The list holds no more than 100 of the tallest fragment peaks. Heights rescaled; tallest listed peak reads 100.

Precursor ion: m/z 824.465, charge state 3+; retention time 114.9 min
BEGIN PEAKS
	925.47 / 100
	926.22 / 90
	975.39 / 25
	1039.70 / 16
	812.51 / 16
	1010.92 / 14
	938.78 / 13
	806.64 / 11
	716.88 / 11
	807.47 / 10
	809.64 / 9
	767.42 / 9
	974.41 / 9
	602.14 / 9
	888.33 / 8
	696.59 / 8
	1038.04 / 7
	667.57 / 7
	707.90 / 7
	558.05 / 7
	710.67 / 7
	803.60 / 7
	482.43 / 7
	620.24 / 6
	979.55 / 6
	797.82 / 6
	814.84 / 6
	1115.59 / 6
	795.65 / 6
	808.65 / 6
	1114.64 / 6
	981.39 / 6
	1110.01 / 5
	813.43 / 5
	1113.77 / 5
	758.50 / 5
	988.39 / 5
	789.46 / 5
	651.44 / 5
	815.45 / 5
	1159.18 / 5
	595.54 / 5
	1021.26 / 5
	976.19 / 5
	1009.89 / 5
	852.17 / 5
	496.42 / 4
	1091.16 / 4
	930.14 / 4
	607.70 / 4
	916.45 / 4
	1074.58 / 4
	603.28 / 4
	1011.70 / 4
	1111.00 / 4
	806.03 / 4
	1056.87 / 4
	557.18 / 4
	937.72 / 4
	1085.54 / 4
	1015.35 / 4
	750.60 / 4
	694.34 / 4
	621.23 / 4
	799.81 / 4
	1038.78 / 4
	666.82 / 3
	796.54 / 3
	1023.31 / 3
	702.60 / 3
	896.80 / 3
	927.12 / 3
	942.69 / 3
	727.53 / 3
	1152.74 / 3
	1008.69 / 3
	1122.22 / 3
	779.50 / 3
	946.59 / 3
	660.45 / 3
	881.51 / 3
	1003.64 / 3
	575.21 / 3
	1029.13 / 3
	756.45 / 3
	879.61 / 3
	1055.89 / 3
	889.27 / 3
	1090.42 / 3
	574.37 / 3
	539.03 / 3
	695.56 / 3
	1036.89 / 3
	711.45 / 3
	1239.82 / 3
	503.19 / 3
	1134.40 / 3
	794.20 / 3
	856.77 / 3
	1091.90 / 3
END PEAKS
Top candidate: LDGGAQR[Label:13C(6)15N(4)]VPVATGSLTELTVVLEK[Label:13C(6)15N(2)]
Probability correct: 99%
Elemental formula: C95[13C]12H185N23[15N]6O36 | Theoretical neutral mass: 2470.3762 Da | Explained intensity: 13% | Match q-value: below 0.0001 | Observed mass: 2470.373 Da
Annotated peaks:
496.42,y4
595.54,y5
696.59,y6
809.64,y7
938.78,y8
1039.70,y9
1152.74,y10
1239.82,y11
1003.64,b10
716.88,b15(2+)
767.42,b16(2+)
888.33,b18(2+)

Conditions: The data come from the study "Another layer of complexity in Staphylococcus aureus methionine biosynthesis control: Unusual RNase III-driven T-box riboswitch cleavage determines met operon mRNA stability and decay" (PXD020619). The material is from Staphylococcus aureus subsp. aureus str. Newman. Digestion of the proteins employed trypsin. Dissociation method: CID. Fragment m/z values are accurate only to about 0.5.